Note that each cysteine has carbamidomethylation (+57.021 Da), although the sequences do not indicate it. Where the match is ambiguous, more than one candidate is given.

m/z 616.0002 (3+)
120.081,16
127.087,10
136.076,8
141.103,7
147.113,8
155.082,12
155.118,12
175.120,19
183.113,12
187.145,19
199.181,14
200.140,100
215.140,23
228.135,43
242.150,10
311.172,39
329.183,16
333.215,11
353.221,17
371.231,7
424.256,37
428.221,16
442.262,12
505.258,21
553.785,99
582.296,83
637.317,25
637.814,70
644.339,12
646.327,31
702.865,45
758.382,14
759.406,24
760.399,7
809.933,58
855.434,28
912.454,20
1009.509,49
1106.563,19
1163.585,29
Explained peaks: 175.120 [y(1)+ +R], 758.382 [y(7)+], 855.434 [y(8)+ +P], 428.221 [y(8)++], 912.454 [y(9)+ +G], 1009.509 [y(10)+ +P], 505.258 [y(10)++], 1106.563 [y(11)+ +P], 553.785 [y(11)++], 1163.585 [y(12)+ +G], 582.296 [y(12)++], 646.327 [y(13)++ +Q], 702.865 [y(14)++ +I], 759.406 [y(15)++ +L], 809.933 [y(16)++ +T], 228.135 [b(2)+ +NI], 329.183 [b(3)+ +T], 442.262 [b(4)+ +L], 637.317 [y(13)-H2O++], 637.814 [y(13)-NH3++], 311.172 [b(3)-H2O+], 424.256 [b(4)-H2O+], 200.140 [a(2)+], 127.087 [int(GP-CO)], 155.082 [int(GP)], 187.145 [int(IT-CO)], 215.140 [int(IT)], 242.150 [int(IQ)]
Sequence: NITLIQGPPGPPGEKGDR
Estimated confidence: 99%
Molecular formula: C80H132N24O26
Theoretical neutral mass: 1844.9745 Da
Protein match: Macrophage scavenger receptor types I and II (MSR1, P21757)
Protein positions: 267-284
Organism: Homo sapiens
Precursor neutral mass: 1844.979 Da

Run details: The sample was obtained from Homo sapiens. enzyme=trypsin. Which fragmentation method? HCD.